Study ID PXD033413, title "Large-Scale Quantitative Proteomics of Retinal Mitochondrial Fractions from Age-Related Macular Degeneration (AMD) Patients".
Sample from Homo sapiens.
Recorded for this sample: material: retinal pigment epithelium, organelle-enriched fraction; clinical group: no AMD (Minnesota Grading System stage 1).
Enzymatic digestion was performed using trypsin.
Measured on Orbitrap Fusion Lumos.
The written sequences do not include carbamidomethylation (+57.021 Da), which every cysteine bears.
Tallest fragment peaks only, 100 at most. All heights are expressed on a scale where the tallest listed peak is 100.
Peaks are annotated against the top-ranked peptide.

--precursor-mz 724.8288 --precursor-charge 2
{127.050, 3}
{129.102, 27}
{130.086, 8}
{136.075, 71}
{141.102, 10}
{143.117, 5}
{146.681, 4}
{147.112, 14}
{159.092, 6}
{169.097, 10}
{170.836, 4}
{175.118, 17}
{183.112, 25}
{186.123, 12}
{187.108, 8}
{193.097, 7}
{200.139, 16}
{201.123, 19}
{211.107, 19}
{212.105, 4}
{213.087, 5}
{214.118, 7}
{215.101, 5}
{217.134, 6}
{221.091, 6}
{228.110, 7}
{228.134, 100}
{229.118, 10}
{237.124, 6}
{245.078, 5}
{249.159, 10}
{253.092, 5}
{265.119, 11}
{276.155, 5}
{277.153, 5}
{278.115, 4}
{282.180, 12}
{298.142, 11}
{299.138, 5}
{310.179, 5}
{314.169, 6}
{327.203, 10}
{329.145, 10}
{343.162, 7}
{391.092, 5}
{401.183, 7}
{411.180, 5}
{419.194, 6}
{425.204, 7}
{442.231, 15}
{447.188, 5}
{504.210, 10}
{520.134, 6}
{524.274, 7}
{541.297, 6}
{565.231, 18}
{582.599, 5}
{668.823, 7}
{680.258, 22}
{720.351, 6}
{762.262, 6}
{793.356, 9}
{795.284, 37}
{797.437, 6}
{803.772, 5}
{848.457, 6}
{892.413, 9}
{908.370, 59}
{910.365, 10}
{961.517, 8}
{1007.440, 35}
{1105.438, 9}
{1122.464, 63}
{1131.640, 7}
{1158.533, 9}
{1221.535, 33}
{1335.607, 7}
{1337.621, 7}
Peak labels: y1-H2O+ = 129.102, y1-NH3+ = 130.086, y1+ = 147.112, internal NV-CO = 186.123, internal VD-CO = 187.108, a2+ = 200.139, internal ID-CO = 201.123, b2-NH3+ = 211.107, internal NV = 214.118, internal VD = 215.101, b2+ = 228.134, internal ID = 229.118, y2+ = 276.155, b3-NH3+ = 310.179, internal VDV = 314.169, b3+ = 327.203, internal NVD = 329.145, internal DDC = 391.092, b4-NH3+ = 425.204, b4+ = 442.231, internal DDCE = 520.134, b5-NH3+ = 524.274, b5+ = 541.297, y4+ = 565.231, y5+ = 680.258, y6+ = 795.284, y7+ = 908.370, y8+ = 1007.440, y9-NH3+ = 1105.438, y9+ = 1122.464, y10+ = 1221.535
Candidate sequences: {"LNVDVIDDCEEK": 0.99}
PTMs: only the fixed ones
Chemical formula: C59H97N15O25S
Monoisotopic mass: 1447.6501 Da
Precursor error: -4.8 ppm
Explained intensity: 60%
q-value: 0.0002
From protein: Cone cGMP-specific 3',5'-cyclic phosphodiesterase subunit alpha' (PDE6C, P51160)
Location: 477-488
Neutral mass: 1447.643 Da